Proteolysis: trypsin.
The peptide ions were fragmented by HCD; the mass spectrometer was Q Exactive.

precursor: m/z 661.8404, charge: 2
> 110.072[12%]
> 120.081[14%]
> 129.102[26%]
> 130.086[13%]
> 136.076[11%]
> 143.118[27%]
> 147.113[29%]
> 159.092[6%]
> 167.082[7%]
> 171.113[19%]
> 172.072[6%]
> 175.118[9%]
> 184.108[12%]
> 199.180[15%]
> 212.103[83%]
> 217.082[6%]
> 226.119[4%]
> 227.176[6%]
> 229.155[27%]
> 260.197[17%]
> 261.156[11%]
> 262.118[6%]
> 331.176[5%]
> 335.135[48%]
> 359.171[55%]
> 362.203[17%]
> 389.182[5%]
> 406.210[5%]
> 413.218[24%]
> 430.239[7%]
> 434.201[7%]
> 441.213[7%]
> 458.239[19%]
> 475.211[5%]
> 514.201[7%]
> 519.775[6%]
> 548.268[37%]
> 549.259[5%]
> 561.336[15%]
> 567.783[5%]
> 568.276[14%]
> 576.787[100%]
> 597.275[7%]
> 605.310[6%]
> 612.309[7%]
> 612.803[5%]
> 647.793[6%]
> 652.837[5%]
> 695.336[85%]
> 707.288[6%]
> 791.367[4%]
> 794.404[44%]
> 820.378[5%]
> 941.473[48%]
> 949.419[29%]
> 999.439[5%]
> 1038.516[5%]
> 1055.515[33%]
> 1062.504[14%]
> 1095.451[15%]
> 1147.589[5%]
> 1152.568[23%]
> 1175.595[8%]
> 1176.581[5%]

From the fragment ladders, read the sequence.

Precursor (2+) at m/z 661.8404: neutral mass 1321.666 Da.

y ladder, read from the C-terminal end, beginning with water plus a proton (19.018):
y1 147.113: +128.095 = K
y2 261.156: +114.043 = N
y3 362.203: +101.047 = T
y ion 548.268: +186.065 = perhaps W, or A + D, or E + G (order unknown)
y ion 695.336: +147.068 = F
y ion 794.404: +99.068 = V
y ion 941.473: +147.069 = F
y ion 1055.515: +114.042 = N
y ion 1152.568: +97.053 = P
From the final y ion to the whole peptide (MH+): 170.11 = perhaps A + V, or G + L/I (order unknown)

From these steps alone: <170.11>PNFVF<186.065>TNK.

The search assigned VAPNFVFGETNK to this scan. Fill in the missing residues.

The gap of 170.11 is VA, calculated 170.106.
The gap of 186.065 is GE, calculated 186.064.
The peptide's calculated mass is 1321.667 Da.

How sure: secure
Fragment ions: y1 147.113, y2 261.156, y3 362.203, y5 548.268, y6 695.336, y7 794.404, y8 941.473, y9 1055.515, y10 1152.568, y10 2+ 576.787, y11 2+ 612.309, b2 171.113, y1-H2O 129.102, y1-NH3 130.086, y10-H2O 2+ 567.783, y10-NH3 2+ 568.276, a2 143.118, p-H2O 2+ 652.837, int(PN-CO) 184.108, int(PN) 212.103, int(NF) 262.118, int(PNF) 359.171, int(PNFV) 458.239, int(PNFVF) 605.310, imm. F 120.081
Further peaks fit a co-eluting peptide: RNEFC[Carbamidomethyl]IEILK (2+, m/z 661.35): y2 260.197, b5 707.288, b6 820.378, b7 949.419, b8 1062.504, b9 1175.595